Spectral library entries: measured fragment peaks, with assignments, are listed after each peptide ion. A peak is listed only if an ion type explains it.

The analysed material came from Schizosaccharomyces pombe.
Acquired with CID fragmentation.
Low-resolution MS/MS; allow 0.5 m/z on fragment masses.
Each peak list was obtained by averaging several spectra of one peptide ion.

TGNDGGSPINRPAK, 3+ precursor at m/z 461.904
> 159.1 = 7 [b2]
> 315.2 = 5 [y3]
> 388.2 = 9 [b4]
> 398.4 = 12 [y7(2+)]
> 409.3 = 10 [y12(3+)]
> 456.0 = 10 [prec-18(3+)]
> 498.8 = 41 [y10(2+)]
> 556.5 = 44 [y11(2+)]
> 585.4 = 4 [y5]
> 613.5 = 100 [y12(2+)]
> 641.7 = 26 [y13(2+)]
Confidence: 0.99